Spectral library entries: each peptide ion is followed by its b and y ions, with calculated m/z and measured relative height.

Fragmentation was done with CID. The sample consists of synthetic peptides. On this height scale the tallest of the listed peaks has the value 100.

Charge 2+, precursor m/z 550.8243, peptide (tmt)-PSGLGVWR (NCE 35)
175.119	14	y1
327.223	11	b1
344.200	25	y6(2+)
361.198	6	y2
414.255	7	b2
460.267	2	y3
471.276	8	b3
517.288	8	y4
584.361	13	b4
630.372	4	y5
641.382	39	b5
687.394	13	y6
740.450	100	b6
774.426	14	y7
926.530	34	b7

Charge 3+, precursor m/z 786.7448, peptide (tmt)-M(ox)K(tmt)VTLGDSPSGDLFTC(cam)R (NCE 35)
524.335	10	b5(2+)
610.360	100	b7(2+)
653.876	30	b8(2+)
696.350	40	y5
734.464	10	b2
745.918	20	b10(2+)
774.429	10	b11(2+)
831.942	30	b12(2+)
1052.483	20	y9
1139.515	50	y10

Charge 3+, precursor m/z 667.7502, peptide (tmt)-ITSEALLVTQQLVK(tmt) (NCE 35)
343.254	1	b1
358.747	3	y4(2+)
376.276	31	y1
473.300	100	y6(2+)
475.344	25	y2
522.834	2	y7(2+)
579.376	8	y8(2+)
588.428	9	y3
635.918	5	y9(2+)
716.487	5	y4
731.414	2	b5
735.958	2	y11(2+)
844.498	5	b6
945.593	2	y6
957.582	4	b7
1056.650	7	b8
1157.698	1	b9

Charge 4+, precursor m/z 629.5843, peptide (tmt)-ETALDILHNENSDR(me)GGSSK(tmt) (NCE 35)
359.213	1	b1
376.276	2	y1
417.753	20	y6(2+)
460.260	1	b2
463.308	2	y2
475.267	2	y7(2+)
510.920	78	y12(3+)
518.783	2	y8(2+)
531.298	7	b3
548.615	8	y13(3+)
550.340	2	y3
561.821	15	b8(2+)
575.804	12	y9(2+)
586.310	38	y14(3+)
607.361	9	y4
617.985	5	b14(3+)
618.843	7	b9(2+)
640.326	15	y10(2+)
644.382	4	b4
655.999	2	b16(3+)
662.346	2	y16(3+)
664.383	6	y5
683.364	4	b10(2+)
685.010	2	b17(3+)
697.347	100	y11(2+)
714.020	2	b18(3+)
719.708	5	y18(3+)
740.386	2	b11(2+)
759.409	60	b5
765.877	82	y12(2+)
783.902	1	b12(2+)
822.419	14	y13(2+)
834.500	1	y6
841.415	11	b13(2+)
872.493	26	b6
878.961	1	y14(2+)
936.474	2	y15(2+)
985.577	28	b7